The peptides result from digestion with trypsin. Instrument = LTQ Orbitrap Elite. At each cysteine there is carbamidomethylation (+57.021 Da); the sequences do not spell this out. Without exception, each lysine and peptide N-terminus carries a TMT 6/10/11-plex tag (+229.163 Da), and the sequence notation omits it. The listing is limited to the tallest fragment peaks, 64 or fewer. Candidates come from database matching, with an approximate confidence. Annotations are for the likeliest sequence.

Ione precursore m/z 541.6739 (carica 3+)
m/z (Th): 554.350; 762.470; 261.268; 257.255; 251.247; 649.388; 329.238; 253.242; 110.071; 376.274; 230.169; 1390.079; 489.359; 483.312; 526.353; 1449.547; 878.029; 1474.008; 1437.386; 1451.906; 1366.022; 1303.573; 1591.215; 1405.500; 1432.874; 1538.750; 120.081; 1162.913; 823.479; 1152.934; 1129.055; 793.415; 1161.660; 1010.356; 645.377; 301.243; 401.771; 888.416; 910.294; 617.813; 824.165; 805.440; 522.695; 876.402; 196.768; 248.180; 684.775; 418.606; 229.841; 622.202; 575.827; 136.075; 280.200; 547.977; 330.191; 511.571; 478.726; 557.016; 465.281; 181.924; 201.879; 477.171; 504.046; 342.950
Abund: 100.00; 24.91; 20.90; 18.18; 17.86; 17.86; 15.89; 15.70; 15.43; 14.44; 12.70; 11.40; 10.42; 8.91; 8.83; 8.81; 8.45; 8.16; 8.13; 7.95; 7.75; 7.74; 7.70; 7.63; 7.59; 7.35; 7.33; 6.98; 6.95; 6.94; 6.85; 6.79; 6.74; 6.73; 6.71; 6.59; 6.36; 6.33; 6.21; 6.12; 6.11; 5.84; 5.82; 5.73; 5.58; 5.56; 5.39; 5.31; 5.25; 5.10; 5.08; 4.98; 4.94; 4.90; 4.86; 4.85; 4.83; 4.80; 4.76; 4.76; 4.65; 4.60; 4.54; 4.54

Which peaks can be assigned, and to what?
ion	m/z
whole tag	230.169
a1	301.243
b1	329.238
y1	376.274
b3	483.312
y2	489.359
a4	526.353
b4	554.350
y3	649.388
y4	762.470

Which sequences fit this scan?
VPGAPPILCLK (99%)

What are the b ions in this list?
b1, b3 and b4.

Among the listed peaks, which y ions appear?
y1, y2, y3 and y4.

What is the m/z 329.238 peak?
The peak at m/z 329.238 is assigned to b1, which represents the first residue (V), charge 1+.

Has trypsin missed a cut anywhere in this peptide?
No missed sites.